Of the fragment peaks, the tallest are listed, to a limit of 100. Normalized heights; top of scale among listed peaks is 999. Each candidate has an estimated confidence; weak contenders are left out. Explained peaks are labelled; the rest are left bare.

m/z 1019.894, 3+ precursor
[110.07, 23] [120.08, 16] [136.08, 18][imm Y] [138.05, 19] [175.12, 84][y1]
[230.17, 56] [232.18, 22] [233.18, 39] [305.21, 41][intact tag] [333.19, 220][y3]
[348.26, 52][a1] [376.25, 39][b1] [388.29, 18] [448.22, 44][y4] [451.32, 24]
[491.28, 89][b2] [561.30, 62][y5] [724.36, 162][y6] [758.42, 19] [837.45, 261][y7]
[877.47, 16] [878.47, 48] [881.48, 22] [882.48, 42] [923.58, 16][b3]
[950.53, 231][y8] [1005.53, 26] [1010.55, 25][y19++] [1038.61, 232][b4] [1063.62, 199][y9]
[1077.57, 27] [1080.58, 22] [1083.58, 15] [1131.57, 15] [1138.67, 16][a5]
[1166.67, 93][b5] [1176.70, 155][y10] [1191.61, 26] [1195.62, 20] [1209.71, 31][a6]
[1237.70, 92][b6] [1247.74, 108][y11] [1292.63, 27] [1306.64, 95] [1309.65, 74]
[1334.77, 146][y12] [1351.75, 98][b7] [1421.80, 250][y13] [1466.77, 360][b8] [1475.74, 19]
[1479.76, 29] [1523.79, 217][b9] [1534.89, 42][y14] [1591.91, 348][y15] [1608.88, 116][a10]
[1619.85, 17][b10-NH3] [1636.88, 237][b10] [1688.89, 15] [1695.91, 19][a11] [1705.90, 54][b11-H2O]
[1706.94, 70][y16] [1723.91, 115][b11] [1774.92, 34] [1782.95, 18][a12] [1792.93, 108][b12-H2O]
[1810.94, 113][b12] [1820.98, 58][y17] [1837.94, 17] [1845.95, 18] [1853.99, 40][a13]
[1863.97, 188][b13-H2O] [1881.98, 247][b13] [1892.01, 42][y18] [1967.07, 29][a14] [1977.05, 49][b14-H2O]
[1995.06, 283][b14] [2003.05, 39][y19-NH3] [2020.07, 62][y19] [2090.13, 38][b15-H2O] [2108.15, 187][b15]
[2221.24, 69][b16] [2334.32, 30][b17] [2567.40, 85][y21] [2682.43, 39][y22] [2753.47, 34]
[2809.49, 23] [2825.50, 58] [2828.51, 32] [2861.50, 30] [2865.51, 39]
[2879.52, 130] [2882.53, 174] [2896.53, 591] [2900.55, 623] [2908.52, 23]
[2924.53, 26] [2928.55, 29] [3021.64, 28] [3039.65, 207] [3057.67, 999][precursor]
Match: [+304.2071]-ADK[+304.2071]DQANDGLSSALLILYLDSAR
Match probability: 99%
Elemental formula: C121[13C]14H223N31[15N]4O44; Bonds covered: 21 of 22

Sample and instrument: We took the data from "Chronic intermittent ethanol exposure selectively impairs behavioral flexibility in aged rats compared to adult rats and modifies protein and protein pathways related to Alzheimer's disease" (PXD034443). Species: Rattus norvegicus. Experimental condition: material: hippocampus; time: aged (70 weeks old at start); tmt mix: ethanol gavage and water gavage rats; fraction: 7. Protease: trypsin. Spectrometer: Q Exactive HF.